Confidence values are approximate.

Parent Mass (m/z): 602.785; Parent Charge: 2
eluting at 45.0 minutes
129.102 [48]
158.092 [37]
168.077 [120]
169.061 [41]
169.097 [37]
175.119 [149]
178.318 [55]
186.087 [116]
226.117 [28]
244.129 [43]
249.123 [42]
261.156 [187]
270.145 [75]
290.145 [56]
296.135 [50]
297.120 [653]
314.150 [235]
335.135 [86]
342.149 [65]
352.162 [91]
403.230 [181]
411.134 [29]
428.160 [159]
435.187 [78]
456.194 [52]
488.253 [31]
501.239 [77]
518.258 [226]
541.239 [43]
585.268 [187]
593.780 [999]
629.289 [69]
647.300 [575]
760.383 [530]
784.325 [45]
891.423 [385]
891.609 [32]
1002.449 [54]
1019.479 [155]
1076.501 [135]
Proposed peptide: QGQMLEDLDR
P(correct): 0.99
Calculated monoisotopic mass: 1203.5554 Da; Matched intensity: 76%; Backbone bonds with an ion: 9 of 9; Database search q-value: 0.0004; Precursor neutral mass: 1203.555 Da; Residues the ladder does not order: none
Annotated peaks: 158.092 a2, 168.077 b2-H2O, 169.061 b2-NH3, 175.119 y1, 186.087 b2, 290.145 y2, 296.135 b3-H2O, 297.120 b3-NH3, 403.230 y3, 428.160 b4-NH3, 518.258 y4, 541.239 b5-NH3, 593.780 precursor-H2O++, 629.289 y5-H2O, 647.300 y5, 760.383 y6, 784.325 b7-H2O, 891.423 y7, 1002.449 y8-NH3, 1019.479 y8, 1076.501 y9

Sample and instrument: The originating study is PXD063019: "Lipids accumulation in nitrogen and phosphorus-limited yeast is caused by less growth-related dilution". Organisms in this study: Yarrowia lipolytica and Rhodotorula toruloides. Recorded for this sample: strain: IFO0880; material: cells; method: label-free data-dependent acquisition, Orbitrap Fusion Lumos. The sample was digested using trypsin. Ion dissociation was performed by HCD.